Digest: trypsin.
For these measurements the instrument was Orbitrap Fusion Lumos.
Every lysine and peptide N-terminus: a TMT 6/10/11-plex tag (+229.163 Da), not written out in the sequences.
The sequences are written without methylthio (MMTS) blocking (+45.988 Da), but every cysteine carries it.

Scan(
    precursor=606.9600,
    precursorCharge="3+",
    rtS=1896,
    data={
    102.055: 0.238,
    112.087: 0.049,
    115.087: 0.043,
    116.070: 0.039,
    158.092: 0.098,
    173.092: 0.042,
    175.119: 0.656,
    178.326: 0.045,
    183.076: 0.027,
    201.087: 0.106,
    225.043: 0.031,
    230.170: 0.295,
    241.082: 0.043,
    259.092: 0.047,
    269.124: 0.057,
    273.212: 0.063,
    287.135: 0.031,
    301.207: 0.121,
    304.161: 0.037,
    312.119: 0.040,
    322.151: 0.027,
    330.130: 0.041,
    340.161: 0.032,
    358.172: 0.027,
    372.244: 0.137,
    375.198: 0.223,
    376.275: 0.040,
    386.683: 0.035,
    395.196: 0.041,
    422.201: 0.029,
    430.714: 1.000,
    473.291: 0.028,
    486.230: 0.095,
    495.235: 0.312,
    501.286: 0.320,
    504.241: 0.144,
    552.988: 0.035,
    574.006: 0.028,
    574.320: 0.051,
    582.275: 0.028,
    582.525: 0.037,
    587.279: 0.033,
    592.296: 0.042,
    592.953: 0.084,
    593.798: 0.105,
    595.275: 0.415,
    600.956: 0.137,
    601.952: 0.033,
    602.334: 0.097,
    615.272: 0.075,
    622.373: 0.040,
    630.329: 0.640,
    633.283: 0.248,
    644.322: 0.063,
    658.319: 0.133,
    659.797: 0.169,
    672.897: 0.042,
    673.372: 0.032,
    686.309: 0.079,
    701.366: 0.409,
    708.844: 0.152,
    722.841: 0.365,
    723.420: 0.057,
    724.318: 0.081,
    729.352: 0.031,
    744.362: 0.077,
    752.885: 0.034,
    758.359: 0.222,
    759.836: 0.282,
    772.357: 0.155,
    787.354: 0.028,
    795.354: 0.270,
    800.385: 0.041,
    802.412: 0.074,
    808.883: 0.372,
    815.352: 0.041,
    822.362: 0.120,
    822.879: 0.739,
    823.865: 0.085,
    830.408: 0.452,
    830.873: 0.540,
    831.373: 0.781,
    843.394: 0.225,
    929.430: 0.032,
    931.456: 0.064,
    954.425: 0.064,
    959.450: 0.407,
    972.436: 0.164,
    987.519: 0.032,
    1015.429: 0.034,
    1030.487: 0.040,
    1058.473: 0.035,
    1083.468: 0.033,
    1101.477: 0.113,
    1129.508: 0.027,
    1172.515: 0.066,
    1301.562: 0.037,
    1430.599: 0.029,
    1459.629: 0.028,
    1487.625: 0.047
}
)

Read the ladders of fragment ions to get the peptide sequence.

The precursor sits at m/z 606.9600 with charge 3+, so the neutral mass is 1817.858 Da.

Beginning at water plus a proton (19.018), read the y ions from the C-terminus:
y1 175.119: +156.101 = R
y2 304.161: +129.042 = E
y3 375.198: +71.037 = A
y4 504.241: +129.043 = a mass that would fit E
y5 633.283: +129.042 = E
Last y ion to MH+: 1185.58 = unidentified residues

The b ions, taken from the N-terminus, build up from a proton (1.007):
b1 301.207: +300.200 = A with the terminal +229.16
b2 372.244: +71.037 = A
b3 501.286: +129.042 = E
b4 630.329: +129.043 = E
b5 701.366: +71.037 = A
b6 830.408: +129.042 = E
b7 959.450: +129.042 = E
b8 1030.487: +71.037 = A

Across the two ladders, b 1030.487 to the complement of y 633.283: 156.10 = R

Combined: AAEEAEEARE<129.043>AER. These steps give only the mass of each gap.

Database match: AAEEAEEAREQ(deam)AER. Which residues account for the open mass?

129.043 Da is Q(deam), whose residues add up to 129.043.
Its calculated mass is 1817.859 Da, and the precursor gives 1817.858.

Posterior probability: 99%
Annotation: 175.12 y1 | 304.16 y2 | 375.20 y3 | 504.24 y4 | 633.28 y5 | 395.20 y6^2+ | 430.71 y7^2+ | 495.24 y8^2+ | 595.28 y10^2+ | 659.80 y11^2+ | 724.32 y12^2+ | 759.84 y13^2+ | 301.21 b1 | 372.24 b2 | 501.29 b3 | 630.33 b4 | 701.37 b5 | 830.41 b6 | 959.45 b7 | 1030.49 b8 | 593.80 b9^2+ | 658.32 b10^2+ | 722.84 b11^2+ | 758.36 b12^2+ | 822.88 b13^2+ | 158.09 y1-17 | 287.14 y2-17 | 358.17 y3-17 | 486.23 y4-18 | 615.27 y5-18 | 772.36 y6-17 | 386.68 y6-17^2+ | 843.39 y7-17 | 422.20 y7-17^2+ | 972.44 y8-17 | 1101.48 y9-17 | 1172.52 y10-17 | 1301.56 y11-17 | 1430.60 y12-17 | 273.21 a1 | 473.29 a3 | 602.33 a4 | 673.37 a5 | 802.41 a6 | 931.46 a7 | 600.96 p-18^3+ | 173.09 internal AE-28 | 183.08 internal AE-18 | 201.09 internal AE | 241.08 internal EE-18 | 259.09 internal EE | 312.12 internal AEE-18 | 330.13 internal AEE | 102.06 immonium E | 112.09 immonium R-17 | 230.17 tag ion